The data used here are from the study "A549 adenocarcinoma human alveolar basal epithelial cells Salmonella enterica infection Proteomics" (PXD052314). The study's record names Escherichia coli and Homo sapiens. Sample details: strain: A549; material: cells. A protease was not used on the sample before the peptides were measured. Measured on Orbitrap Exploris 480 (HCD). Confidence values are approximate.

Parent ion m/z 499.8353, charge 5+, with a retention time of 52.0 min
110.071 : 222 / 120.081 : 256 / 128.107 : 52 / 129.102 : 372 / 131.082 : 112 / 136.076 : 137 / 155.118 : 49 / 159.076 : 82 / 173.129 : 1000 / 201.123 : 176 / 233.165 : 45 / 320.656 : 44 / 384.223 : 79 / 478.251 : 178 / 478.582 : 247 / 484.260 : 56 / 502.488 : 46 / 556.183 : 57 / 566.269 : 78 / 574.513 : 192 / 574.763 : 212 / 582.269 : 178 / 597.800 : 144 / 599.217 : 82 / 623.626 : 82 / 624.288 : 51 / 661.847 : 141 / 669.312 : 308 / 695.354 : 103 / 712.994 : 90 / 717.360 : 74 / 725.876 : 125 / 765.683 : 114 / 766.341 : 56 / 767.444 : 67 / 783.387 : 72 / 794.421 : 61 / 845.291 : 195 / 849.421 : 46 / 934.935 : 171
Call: TVSAMHGDMDQKERDVIMREF [99%]
Elemental formula: C103H167N31O35S3
Calculated mass: 2494.1403 Da
Intensity explained: 60%
Cleavages seen: 11 of 20
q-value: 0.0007
From protein: Eukaryotic initiation factor 4A-I (EIF4A1, P60842)
Protein positions: 298-318
Organism: Homo sapiens
Observed mass: 2494.140 Da
Order not shown by the fragments: T1-V2, S3-A4, G7-M9, E13-D15, M18-F21
Marked peaks: 582.269: y4, 695.354: y5, 794.421: y6, 597.800: y9^2, 661.847: y10^2, 725.876: y11^2, 783.387: y12^2, 934.935: y15^2, 623.626: y15^3, 669.312: y16^3, 712.994: y17^3, 765.683: y19^3, 201.123: b2, 717.360: y11-NH3^2, 173.129: a2, 131.082: internal SA-CO, 159.076: internal SA, 110.071: imm. H, 120.081: imm. F